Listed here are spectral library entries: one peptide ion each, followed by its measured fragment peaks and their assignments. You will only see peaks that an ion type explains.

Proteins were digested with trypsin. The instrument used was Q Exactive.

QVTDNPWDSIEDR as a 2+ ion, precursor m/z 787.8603
159.092 : 90 imm(W)
175.119 : 403 y1
200.140 : 922 a2
210.123 : 101 b2-H2O
217.082 : 96 internal TD
228.136 : 154 b2
290.148 : 176 y2
312.154 : 116 b3-NH3
419.190 : 100 y3
619.306 : 668 y5
734.330 : 358 y6
778.853 : 110 precursor-H2O++
920.405 : 213 y7
1017.464 : 999 y8
1131.507 : 350 y9
1347.586 : 341 y11
How sure: 99%

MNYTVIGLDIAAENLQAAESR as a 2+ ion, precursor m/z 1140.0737
175.119 : 20 y1
201.123 : 17 internal TV
246.091 : 142 b2
247.108 : 17 internal YT-H2O
250.119 : 12 internal NY-CO
262.151 : 88 y2
265.118 : 12 internal YT
278.114 : 30 internal NY
361.151 : 86 internal NYT-H2O
379.162 : 13 internal NYT
391.194 : 30 y3
399.224 : 27 internal IGLD
409.155 : 72 b3
462.232 : 41 y4
478.229 : 17 internal NYTV
492.192 : 164 b4-H2O
510.203 : 56 b4
533.269 : 80 y5
581.276 : 20 a5
591.260 : 119 b5-H2O
609.270 : 46 b5
644.305 : 12 y6-NH3
661.328 : 64 y6
704.345 : 15 b6-H2O
705.331 : 20 b6-NH3
722.357 : 19 b6
761.362 : 24 b7-H2O
774.411 : 46 y7
779.378 : 13 b7
871.426 : 17 y8-NH3
888.454 : 150 y8
892.463 : 10 b8
1017.497 : 133 y9
1071.513 : 13 y10-NH3
1088.535 : 316 y10
1159.571 : 443 y11
1255.629 : 13 y12-NH3
1272.651 : 346 y12
1370.664 : 40 y13-NH3
1387.683 : 471 y13
1500.765 : 194 y14
1539.767 : 41 y15-H2O
1557.788 : 999 y15
1670.872 : 626 y16
1769.939 : 118 y17
1870.991 : 58 y18
How sure: 99%

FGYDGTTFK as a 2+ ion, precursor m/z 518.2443
120.081 : 999 imm(F)
129.102 : 100 y1-H2O
130.087 : 73 y1-NH3
136.076 : 203 imm(Y)
147.113 : 90 y1
177.102 : 63 a2
205.098 : 83 b2
276.172 : 16 y2-H2O
294.181 : 48 y2
395.232 : 23 y3
553.299 : 37 y5
668.320 : 30 y6
How sure: 99%

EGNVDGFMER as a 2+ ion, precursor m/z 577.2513
102.055 : 108 a1
104.053 : 69 imm(M)
112.087 : 36 imm(R-NH3)
120.081 : 211 imm(F)
157.108 : 23 y1-H2O
169.060 : 367 b2-H2O
172.071 : 117 internal GN
175.118 : 435 y1
187.071 : 89 b2
261.088 : 29 internal ME
272.121 : 25 internal VDG
283.103 : 608 b3-H2O
287.134 : 53 y2-NH3
301.113 : 173 b3
304.159 : 46 y2
320.123 : 86 internal DGF
382.169 : 37 b4-H2O
418.174 : 46 y3-NH3
435.201 : 143 y3
582.271 : 58 y4
639.289 : 999 y5
736.305 : 67 y6-H2O
754.316 : 803 y6
853.377 : 132 y7
How sure: 99%